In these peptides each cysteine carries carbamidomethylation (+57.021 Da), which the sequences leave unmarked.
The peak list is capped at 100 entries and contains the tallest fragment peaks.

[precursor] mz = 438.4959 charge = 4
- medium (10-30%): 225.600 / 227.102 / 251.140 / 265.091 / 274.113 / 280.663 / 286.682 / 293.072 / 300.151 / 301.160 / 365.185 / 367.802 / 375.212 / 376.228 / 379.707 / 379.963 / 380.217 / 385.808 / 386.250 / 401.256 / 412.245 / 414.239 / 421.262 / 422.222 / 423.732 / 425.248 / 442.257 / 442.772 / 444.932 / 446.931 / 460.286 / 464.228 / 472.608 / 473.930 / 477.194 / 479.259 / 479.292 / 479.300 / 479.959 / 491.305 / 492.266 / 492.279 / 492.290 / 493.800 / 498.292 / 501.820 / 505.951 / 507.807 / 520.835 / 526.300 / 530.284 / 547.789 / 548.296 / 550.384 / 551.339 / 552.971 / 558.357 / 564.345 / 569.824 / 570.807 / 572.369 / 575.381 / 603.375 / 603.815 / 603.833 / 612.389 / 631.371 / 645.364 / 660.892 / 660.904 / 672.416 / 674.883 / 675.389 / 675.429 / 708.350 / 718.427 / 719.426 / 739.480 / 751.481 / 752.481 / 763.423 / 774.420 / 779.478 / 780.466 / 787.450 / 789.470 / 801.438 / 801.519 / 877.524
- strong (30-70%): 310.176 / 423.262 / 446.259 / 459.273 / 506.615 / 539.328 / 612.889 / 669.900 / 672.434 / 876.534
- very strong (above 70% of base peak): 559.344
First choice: SNNPDAIRPLIHLYK, high
Chemical formula: C79H127N23O22
Precursor mass error: +1.1 ppm
Species: Candidatus Lokiarchaeum
Measured neutral mass: 1749.954 Da
Residues whose order the peaks leave open: S1-N3, A6-I11, Y14-K15
Peak annotations:
310.176,y2
423.262,y3
280.663,y4^2+
612.389,y10^2+
669.900,y11^2+
446.931,y11^3+
718.427,y12^2+
479.292,y12^3+
660.892,y11-H2O^2+

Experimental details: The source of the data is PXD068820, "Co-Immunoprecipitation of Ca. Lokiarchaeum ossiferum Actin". Biological source: Candidatus Lokiarchaeum ossiferum. Sample conditions: material: formaldehyde-crosslinked cell lysate; treatment: anti-Lokiactin antibody pull-down; extract: immunoprecipitation, on-bead digest. enzyme=trypsin. The instrument was timsTOF HT.